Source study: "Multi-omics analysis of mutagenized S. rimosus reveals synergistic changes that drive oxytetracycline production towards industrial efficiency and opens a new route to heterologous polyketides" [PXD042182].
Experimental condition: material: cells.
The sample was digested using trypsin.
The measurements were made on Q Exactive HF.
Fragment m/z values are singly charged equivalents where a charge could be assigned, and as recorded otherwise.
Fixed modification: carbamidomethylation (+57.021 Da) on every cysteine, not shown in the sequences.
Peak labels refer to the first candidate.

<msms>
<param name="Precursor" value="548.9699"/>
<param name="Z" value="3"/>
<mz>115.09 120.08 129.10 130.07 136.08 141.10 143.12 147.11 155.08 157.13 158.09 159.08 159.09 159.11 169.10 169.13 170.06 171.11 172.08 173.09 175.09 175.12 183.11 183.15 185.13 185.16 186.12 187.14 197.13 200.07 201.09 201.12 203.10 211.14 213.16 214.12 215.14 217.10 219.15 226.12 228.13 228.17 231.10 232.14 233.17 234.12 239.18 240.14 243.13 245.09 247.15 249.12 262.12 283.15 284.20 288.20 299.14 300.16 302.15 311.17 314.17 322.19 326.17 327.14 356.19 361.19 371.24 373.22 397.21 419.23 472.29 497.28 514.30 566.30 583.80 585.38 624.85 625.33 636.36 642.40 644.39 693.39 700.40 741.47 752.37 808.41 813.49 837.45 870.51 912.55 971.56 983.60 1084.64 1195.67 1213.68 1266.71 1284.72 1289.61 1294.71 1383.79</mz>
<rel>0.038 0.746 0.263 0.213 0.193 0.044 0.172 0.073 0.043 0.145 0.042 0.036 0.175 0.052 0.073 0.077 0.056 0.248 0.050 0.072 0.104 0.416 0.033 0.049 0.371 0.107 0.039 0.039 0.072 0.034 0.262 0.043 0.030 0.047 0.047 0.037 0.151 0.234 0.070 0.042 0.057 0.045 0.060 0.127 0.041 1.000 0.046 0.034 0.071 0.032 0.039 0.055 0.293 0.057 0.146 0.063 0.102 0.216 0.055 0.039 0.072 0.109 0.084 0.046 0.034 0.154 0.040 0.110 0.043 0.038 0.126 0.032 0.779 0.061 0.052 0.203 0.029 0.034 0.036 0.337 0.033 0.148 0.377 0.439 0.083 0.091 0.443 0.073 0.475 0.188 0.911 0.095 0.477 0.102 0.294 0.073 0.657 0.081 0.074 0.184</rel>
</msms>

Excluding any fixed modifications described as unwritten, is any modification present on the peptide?
No reportable modification.

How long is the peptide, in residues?
Its length is 14 residues.

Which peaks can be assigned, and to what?
- 120.08: imm. F
- 143.12: internal-VA-CO
- 158.09: y1-NH3
- 171.11: internal-VA
- 173.09: internal-AE-CO
- 175.12: y1
- 183.15: internal-PL-CO
- 187.14: internal-LT-CO
- 197.13: internal-LT-H2O
- 201.09: internal-AE
- 203.10: internal-TE-CO
- 211.14: internal-PL
- 215.14: internal-LT
- 219.15: internal-FV-CO
- 228.17: internal-VK
- 231.10: internal-TE
- 234.12: a2
- 243.13: internal-EL
- 245.09: b2-NH3
- 247.15: internal-FV
- 262.12: b2
- 300.16: internal-VAE
- 314.17: internal-AEL
- 361.19: b3
- 371.24: y6++
- 497.28: y4-NH3
- 514.30: y4
- 642.40: y5
- 741.47: y6
- 870.51: y7
- 971.56: y8
- 1084.64: y9
- 1195.67: y10-H2O
- 1213.68: y10
- 1266.71: y11-H2O
- 1284.72: y11
- 1383.79: y12

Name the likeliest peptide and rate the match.
NFVAELTEVKPLER
Estimated probability: 99%

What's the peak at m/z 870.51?
m/z 870.51 represents y7, namely the last 7 residues (EVKPLER), charge 1+.

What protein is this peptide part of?
Polyketide cyclase / dehydrase and lipid transport (SRIMR7_39305, A0ABY3ZFH0), residues 58 to 71.

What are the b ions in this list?
b2 and b3.